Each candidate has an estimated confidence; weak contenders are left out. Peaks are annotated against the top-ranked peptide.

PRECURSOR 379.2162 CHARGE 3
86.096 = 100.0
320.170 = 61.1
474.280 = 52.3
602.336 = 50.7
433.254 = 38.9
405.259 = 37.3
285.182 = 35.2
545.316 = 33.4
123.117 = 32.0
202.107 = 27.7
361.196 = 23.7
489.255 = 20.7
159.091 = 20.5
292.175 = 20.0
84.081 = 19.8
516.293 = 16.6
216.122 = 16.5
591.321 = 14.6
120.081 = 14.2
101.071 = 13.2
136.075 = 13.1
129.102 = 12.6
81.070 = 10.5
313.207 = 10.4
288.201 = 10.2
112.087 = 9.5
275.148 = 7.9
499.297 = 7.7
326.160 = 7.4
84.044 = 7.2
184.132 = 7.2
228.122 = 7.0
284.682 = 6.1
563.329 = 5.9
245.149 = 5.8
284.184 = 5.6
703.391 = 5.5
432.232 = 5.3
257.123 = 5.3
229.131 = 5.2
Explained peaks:
y(2) +RL: 288.201
y(3) +W: 474.280
y(4) +A: 545.316
y(5) +G: 602.336
y(6) +T: 703.391
b(2) +RY: 320.170
b(3) +L: 433.254
b(5) +TG: 591.321
y(3)-NH3 2+: 229.131
b(4)-H2O: 516.293
a(2): 292.175
a(3): 405.259
a(5): 563.329
imm. L/I: 86.096
imm. R-NH3: 112.087
imm. Y: 136.075
imm. W: 159.091
Leading candidate: RYLTGAWRL
Posterior probability: 0.99
Modified residues: none
Molecular formula: C53H82N16O12
Calculated mass: 1134.6298 Da
Error: -2.7 ppm
Cleavages seen: 6 of 8
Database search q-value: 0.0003
Species: Homo sapiens

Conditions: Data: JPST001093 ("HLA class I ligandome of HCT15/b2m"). Species: Homo sapiens. The samples were not digested with a protease. Mass spectrometer: Q Exactive.